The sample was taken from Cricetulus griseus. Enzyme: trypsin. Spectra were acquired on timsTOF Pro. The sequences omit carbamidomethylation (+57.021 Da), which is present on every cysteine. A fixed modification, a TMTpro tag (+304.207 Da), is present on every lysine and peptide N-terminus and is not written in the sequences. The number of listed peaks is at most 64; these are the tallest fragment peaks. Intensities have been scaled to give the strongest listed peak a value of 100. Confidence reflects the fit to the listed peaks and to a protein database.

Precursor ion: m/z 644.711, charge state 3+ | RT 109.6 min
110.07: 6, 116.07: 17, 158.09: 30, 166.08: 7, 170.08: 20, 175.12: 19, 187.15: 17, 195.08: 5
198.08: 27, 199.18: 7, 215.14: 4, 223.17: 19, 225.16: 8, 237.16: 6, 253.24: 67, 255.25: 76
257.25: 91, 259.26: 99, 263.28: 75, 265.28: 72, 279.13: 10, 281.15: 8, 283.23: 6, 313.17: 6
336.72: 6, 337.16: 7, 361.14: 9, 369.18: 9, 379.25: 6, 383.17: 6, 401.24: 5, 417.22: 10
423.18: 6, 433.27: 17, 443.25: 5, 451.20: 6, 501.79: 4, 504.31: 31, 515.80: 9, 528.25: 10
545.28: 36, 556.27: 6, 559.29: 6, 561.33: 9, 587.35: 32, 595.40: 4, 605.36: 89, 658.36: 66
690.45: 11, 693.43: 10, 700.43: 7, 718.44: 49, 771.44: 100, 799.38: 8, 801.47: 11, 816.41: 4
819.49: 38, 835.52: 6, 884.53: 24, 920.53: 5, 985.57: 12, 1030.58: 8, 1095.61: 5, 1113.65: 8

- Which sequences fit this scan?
  QATLTQTLLIQNGAR - 0.99

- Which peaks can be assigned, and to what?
  y7+ at 771.44 | b3+ at 605.36 | y6+ at 658.36 | b4+ at 718.44 | b5+ at 819.49 | y5+ at 545.28 | b3-H2O+ at 587.35 | b2+ at 504.31 | y1-NH3+ at 158.09 | y8+ at 884.53 | y1+ at 175.12 | b1+ at 433.27 | y9+ at 985.57 | b5-H2O+ at 801.47 | a4+ at 690.45 | y5-NH3+ at 528.25 | y4+ at 417.22 | b7-H2O+ at 1030.58 | b4-H2O+ at 700.43

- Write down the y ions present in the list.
  y1, y4, y5, y6, y7, y8 and y9.

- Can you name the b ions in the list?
  b1, b2, b3, b4 and b5.